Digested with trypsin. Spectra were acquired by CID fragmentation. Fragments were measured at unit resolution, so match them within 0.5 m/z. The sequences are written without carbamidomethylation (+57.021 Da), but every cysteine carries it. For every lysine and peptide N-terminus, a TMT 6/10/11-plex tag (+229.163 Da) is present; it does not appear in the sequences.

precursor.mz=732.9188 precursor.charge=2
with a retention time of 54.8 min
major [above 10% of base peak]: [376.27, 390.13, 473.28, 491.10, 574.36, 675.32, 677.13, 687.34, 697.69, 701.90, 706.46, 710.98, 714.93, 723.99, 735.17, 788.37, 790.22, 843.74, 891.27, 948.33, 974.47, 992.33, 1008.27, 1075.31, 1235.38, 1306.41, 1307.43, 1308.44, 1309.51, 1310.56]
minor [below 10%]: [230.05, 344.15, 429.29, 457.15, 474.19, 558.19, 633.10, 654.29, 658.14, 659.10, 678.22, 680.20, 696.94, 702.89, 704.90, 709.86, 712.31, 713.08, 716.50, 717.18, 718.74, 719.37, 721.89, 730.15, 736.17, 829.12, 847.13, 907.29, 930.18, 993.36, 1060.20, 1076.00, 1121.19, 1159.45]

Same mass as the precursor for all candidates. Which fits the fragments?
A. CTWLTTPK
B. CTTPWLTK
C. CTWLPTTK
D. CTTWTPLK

Answer: A
Matched b and y ions: 13 for A, 5 for B, 9 for C and 7 for D.

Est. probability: 99%
Fragment matches:
* 723.99 = p-H2O^2+
* 473.28 = y2
* 675.32 = y4
* 974.47 = y6
* 992.33 = b6
* 790.22 = b4
* 677.13 = b3
* 891.27 = b5
* 788.37 = y5
* 574.36 = y3
* 390.13 = b1
* 376.27 = y1
* 491.10 = b2
* 1075.31 = y7
* 678.22 = b3 M+1
* 993.36 = b6 M+1
* 474.19 = y2 M+1